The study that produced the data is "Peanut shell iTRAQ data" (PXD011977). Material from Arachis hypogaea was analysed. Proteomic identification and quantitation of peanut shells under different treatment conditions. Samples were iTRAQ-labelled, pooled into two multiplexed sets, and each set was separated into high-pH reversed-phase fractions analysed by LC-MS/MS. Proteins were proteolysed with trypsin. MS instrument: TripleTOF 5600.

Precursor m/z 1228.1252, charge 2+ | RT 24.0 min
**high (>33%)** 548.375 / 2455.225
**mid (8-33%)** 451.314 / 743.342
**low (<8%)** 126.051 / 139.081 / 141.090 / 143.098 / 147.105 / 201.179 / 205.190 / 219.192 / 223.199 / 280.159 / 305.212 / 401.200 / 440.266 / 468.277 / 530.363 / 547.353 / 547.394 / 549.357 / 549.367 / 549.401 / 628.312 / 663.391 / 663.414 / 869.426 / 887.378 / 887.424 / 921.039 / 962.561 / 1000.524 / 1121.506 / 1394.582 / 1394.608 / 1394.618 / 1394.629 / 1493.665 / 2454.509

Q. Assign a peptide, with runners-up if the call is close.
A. [+304.2054]-YC[+57.0215]DGSSFTGDVEAVDPK[+304.2054] (almost certain)

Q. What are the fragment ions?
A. 548.375 is y2, 743.342 is b3, 451.314 is y1, 468.277 is b1, 1121.506 is b7, 305.212 is intact tag, 663.391 is y3, 1493.665 is b11, 1394.582 is b10, 628.312 is b2, 887.378 is b5, 530.363 is y2-18, 962.561 is y6

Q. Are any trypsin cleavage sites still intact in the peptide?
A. Zero.

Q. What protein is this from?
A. Pectin acetylesterase (Ahy_A01g003776, A0A445ETU5), residues 191 to 207 (shared; other genes: 1).